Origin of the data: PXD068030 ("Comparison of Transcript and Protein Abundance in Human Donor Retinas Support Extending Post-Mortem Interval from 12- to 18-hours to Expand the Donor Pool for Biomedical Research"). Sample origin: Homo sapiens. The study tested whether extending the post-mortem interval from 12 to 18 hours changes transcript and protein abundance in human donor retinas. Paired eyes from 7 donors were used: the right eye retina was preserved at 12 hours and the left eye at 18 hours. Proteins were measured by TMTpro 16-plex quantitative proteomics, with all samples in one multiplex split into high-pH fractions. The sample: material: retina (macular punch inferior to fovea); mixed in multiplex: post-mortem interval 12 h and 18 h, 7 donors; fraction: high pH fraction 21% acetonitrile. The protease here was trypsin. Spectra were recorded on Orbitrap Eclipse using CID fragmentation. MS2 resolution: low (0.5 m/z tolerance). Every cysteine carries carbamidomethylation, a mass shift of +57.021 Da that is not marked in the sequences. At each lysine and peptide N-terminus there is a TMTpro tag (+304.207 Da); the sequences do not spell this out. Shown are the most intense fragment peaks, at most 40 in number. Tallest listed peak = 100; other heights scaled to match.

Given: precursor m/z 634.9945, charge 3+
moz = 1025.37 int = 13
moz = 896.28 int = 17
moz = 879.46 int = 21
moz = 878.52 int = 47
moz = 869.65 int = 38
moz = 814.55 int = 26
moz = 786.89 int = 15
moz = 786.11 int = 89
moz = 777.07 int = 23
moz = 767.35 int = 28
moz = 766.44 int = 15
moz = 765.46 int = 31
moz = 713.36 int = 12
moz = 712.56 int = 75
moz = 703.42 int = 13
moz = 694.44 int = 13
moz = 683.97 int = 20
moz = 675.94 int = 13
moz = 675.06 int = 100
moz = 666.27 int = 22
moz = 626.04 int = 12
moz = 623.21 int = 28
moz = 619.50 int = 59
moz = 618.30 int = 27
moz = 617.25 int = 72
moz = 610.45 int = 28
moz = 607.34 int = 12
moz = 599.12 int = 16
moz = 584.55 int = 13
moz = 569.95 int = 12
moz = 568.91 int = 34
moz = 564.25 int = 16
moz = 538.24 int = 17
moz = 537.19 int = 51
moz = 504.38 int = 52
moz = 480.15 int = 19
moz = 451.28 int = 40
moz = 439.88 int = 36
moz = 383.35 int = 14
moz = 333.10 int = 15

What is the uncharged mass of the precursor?
Result 1901.962 Da; calc: (m/z − 1.00728) × 3.

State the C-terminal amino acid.
Glutamate (E)

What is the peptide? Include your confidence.
LLYAIEETEGFGQE (0.99)

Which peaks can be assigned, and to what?
b9-18^2 (675.06), b11^2 (786.11), b10^2 (712.56), b8^2 (619.50), y5 (537.19), b5 or b13^2 (878.52), b13-18^2 (869.65), b7^2 (568.91), b4 (765.46), b8-18^2 (610.45), y7 (767.35), b12^2 (814.55), b11-18^2 (777.07), y6 (666.27), b9^2 (683.97), y4 (480.15), y5+i (538.24), y8 (896.28), b4+i (766.44), y3 (333.10), b4^2 (383.35), y9 (1025.37), b3 (694.44), b10-18^2 (703.42)